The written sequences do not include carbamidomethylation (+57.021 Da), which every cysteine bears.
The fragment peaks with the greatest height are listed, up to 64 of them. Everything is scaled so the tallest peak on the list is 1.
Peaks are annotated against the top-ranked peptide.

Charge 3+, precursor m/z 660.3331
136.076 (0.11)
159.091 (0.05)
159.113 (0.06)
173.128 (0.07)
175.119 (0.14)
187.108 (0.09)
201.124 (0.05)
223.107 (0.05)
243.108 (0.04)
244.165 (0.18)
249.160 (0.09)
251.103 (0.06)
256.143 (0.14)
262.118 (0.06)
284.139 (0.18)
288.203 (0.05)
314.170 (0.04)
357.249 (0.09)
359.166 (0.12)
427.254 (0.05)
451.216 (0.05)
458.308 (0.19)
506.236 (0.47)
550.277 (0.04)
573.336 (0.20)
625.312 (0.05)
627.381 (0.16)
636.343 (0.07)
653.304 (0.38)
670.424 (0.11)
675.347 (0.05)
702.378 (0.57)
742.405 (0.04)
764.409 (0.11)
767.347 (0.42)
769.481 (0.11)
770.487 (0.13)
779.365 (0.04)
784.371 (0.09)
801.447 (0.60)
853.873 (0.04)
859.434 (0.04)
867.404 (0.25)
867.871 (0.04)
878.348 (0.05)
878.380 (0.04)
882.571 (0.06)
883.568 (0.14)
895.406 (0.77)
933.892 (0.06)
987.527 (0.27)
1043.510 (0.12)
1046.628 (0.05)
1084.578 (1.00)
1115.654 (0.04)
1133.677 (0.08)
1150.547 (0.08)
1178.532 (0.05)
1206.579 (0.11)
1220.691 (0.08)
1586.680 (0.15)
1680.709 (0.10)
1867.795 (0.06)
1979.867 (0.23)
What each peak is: y1 +R = 175.119; y2 +I = 288.203; y4 +AV = 458.308; y5 +D = 573.336; y6 +E = 702.378; y7 +V = 801.447; y8 +W = 987.527; y9 +P = 1084.578; b3 +RSD = 359.166; b4 +F = 506.236; b5 +F = 653.304; b6 +N = 767.347; b7 +Q = 895.406; b9 +PW = 1178.532; b7-17 = 878.380; a5 = 625.312; a9 = 1150.547; internal NQ = 243.108; internal PW-28 = 256.143; internal FN = 262.118; internal PW = 284.139; imm. W = 159.091
Leading candidate: RSDFFNQPWVEDAVIR, 99%
Modifications: none | Elemental formula: C90H131N25O26 | Mass error: +3.9 ppm | Share of listed intensity explained: 62% | Cleavages seen: 12 of 15 | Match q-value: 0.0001 | Protein match: SWI/SNF complex component SNF12 homolog (At5g14170, Q9FMT4) | Residues: 503-518 | Residues the ladder does not order: R1-D3, A13-V14

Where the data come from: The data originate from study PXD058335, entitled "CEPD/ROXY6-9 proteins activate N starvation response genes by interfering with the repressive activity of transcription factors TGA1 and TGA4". This sample is of Arabidopsis thaliana origin. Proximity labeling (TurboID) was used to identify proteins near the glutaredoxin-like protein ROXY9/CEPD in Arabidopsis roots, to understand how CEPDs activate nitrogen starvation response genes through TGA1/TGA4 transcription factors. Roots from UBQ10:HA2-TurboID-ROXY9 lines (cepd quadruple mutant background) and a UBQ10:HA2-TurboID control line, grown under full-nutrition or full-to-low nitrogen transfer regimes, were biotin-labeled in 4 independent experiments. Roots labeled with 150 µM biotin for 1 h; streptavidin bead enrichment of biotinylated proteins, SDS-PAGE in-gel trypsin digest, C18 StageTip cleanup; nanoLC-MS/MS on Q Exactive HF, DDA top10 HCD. Sample details: strain: Col-0; material: root; treatment: biotin 150 µM, 1 h; extract: streptavidin pull-down of biotinylated proteins. Enzymatic digestion was performed using trypsin. The peptides were measured on Q Exactive HF. Processing: isotope clusters collapsed and converted to charge 1; other peaks left as measured.